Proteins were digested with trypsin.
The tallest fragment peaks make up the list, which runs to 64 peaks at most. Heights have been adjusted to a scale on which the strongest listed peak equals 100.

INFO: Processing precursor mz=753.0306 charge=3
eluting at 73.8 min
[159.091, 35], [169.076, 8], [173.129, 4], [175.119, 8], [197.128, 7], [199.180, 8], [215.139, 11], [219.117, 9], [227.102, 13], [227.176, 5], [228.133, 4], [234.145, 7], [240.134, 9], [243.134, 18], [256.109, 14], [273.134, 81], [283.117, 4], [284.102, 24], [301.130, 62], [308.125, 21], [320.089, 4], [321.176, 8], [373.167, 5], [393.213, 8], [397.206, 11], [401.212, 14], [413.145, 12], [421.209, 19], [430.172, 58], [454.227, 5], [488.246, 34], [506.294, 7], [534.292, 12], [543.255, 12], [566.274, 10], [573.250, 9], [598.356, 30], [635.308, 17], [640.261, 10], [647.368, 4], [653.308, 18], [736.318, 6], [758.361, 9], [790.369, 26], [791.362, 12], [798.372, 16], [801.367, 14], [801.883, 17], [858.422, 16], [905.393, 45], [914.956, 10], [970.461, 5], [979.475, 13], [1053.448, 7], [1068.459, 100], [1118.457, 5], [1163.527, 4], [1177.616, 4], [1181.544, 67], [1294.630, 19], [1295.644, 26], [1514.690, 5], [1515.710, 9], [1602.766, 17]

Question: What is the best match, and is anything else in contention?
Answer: NWELLSGYLLYDHSSSASSK (secure)

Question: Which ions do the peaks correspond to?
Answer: 1068.459: y10 | 273.134: a2 | 1181.544: y11 | 301.130: b2 | 430.172: b3 | 905.393: y9 | 159.091: Imm-W | 1295.644: y12 M+1 | 790.369: y8 | 284.102: b2-NH3 | 308.125: internal-SGY | 1294.630: y12 | 421.209: internal-LSGY | 243.134: internal-EL | 653.308: y7 | 801.367: y15 2+ | 543.255: b4 | 413.145: b3-NH3 | 215.139: internal-EL-CO | 566.274: y6 | 321.176: y3 | 199.180: internal-LL-CO | 234.145: y2 | 970.461: y18-NH3 2+ | 227.176: internal-LL | 1163.527: y11-H2O | 283.117: b2-H2O

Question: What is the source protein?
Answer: SCD domain-containing protein (SMACR_03947, A0A8S8ZYE5), residues 617 to 636.

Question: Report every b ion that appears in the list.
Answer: b2, b3 and b4.

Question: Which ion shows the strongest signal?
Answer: m/z 1068.459 is assigned as y10, that is, the last 10 residues (YDHSSSASSK), charge 1+.

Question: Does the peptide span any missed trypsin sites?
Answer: No site was missed.